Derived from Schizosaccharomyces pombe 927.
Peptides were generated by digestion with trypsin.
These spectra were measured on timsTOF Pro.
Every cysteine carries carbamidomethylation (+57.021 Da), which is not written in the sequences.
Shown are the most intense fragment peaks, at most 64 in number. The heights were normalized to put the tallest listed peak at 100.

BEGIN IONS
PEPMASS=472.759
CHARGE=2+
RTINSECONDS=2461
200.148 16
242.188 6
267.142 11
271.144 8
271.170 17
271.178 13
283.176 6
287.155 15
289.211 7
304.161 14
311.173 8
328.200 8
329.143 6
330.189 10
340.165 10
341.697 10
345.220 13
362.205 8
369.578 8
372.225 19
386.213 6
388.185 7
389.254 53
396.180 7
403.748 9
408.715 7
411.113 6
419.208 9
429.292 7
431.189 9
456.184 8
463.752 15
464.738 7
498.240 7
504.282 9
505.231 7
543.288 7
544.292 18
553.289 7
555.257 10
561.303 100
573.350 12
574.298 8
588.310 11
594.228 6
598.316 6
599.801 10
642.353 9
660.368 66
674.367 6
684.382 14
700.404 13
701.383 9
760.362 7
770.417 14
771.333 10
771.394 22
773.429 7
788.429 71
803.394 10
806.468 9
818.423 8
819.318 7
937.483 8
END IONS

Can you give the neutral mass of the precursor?
The expression (m/z − 1.00728) × 2 evaluates to 943.503 Da.

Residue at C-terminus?
Arginine, i.e. R.

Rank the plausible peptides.
GVQVGDTIR
Confidence: 0.99

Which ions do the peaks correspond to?
b3-H2O (267.142), y2-NH3 (271.178), y3-NH3 (372.225), y3 (389.254), y4 (504.282), y5-H2O (543.288), y5 (561.303), y6-H2O (642.353), y6 (660.368), b8 (770.417), y7-NH3 (771.394), y7 (788.429)

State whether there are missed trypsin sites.
No site was missed.

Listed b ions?
b8.

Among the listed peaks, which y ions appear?
y3, y4, y5, y6 and y7.

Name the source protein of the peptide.
Aconitase-ribosomal protein bL21m fusion protein (aco2, Q9P7D4), residues 838 to 846.